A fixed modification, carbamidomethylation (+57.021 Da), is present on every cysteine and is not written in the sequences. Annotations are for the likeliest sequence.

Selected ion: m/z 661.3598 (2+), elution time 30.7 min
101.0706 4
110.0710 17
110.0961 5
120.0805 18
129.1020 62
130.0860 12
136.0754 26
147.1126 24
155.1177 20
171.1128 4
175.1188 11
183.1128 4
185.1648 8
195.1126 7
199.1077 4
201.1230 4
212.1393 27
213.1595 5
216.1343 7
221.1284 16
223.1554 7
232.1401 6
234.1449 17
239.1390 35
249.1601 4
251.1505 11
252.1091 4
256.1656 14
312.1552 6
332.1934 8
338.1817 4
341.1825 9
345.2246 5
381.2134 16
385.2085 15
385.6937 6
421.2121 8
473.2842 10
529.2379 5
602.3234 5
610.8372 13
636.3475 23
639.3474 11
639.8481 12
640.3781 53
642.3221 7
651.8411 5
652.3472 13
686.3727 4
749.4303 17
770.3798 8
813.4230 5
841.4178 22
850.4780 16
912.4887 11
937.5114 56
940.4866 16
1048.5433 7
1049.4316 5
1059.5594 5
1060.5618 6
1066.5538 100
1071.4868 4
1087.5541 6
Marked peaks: 101.0706 imm Q; 136.0754 imm Y; 175.1188 y1; 232.1401 y2; 239.1390 b2-NH3; 256.1656 b2; 345.2246 y3; 385.2085 b3; 473.2842 y4; 636.3475 y5; 686.3727 b6; 749.4303 y6; 850.4780 y7; 937.5114 y8; 1048.5433 y9-H2O; 1066.5538 y9
What it could be:
  [+26.0157]-TKESTLYQIGR [0.50]
Neutral mass: 1320.705 Da

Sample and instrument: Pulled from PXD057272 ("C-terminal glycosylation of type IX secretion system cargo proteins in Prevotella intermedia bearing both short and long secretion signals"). Sample organism: Prevotella intermedia ATCC 25611 = DSM 20706. Experimental condition: strain: ATCC 25611; medium: brain-heart infusion and tryptic soy broth with hemin, vitamin K and cysteine; time: 24 h growth. Peptides were produced with trypsin as the protease. The peptides were measured on Orbitrap Fusion Lumos.